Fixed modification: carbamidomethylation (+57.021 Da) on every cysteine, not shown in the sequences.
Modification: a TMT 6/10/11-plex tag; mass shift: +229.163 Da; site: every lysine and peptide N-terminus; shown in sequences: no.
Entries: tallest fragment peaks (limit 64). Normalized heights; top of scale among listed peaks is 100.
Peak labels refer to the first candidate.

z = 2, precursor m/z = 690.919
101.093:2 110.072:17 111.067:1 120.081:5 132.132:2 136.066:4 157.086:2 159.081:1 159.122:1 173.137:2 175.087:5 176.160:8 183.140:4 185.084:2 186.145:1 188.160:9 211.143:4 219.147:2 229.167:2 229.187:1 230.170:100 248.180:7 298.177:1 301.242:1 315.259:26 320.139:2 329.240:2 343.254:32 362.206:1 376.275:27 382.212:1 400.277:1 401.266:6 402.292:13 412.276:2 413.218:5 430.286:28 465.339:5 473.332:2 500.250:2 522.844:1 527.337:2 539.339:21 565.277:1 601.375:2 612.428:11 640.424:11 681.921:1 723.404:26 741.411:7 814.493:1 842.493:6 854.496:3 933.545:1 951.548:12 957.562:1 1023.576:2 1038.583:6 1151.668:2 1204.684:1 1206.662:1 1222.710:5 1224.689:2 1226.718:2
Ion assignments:
internal PL: 211.143
intact tag: 230.170
internal SPL: 298.177
a1: 315.259
b1: 343.254
y1: 376.275
a2: 402.292
b2-H2O: 412.276
internal PLW[Oxidation]: 413.218
b2: 430.286
internal SPLW[Oxidation]: 500.250
b3: 527.337
y2: 539.339
a4: 612.428
b4: 640.424
y3-H2O: 723.404
y3: 741.411
b5: 842.493
y4: 854.496
y5: 951.548
y6: 1038.583
Assignment: LSPLW[Oxidation]YK (high, 90%)
Modifications: oxidation on W5
Calculated monoisotopic mass: 1379.8219 Da
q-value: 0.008
Species: Homo sapiens
Precursor neutral mass: 1379.823 Da

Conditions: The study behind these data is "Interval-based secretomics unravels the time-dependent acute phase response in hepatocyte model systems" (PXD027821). In terms of species, the sample is from Homo sapiens. Conditions of this sample: material: secretome (cell culture supernatant). Proteolysis was carried out with trypsin. Run on Q Exactive.